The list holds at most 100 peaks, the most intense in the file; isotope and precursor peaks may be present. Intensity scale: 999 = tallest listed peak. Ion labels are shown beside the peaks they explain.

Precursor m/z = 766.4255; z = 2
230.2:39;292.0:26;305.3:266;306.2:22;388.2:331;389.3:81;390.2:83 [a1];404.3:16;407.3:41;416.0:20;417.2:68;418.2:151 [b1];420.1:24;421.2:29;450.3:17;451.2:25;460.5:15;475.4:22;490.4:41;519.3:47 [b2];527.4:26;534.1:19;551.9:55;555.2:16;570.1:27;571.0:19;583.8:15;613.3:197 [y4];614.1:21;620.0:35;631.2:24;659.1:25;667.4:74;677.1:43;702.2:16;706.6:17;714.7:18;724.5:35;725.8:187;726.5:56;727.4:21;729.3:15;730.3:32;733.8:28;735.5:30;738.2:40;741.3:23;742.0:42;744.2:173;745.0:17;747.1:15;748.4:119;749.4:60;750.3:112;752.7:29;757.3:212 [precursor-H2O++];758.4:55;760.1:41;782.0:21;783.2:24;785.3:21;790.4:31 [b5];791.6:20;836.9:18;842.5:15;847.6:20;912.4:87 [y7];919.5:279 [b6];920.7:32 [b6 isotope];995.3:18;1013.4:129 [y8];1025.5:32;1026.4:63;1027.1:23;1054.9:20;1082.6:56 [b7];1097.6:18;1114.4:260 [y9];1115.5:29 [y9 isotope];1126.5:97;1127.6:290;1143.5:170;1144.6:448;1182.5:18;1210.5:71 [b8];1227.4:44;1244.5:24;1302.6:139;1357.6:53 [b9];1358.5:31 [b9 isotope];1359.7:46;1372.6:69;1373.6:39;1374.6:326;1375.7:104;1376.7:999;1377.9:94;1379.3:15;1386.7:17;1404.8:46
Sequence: (+304.21)-LTTGLEYQFR
Reliability: 99%
Competing matches: none close
Calculated mass: 1530.8367 Da
Mass error: -0.2 ppm
Protein: Titin (TTN, Q8WZ42)
Location: 22150-22159
Species: Homo sapiens
Order not shown by the fragments: G4-L5

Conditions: The biological source of the sample is Homo sapiens. Cleaved with trypsin. Setup: Orbitrap Fusion Lumos, CID. The fragment scans are low resolution (about ±0.5 m/z).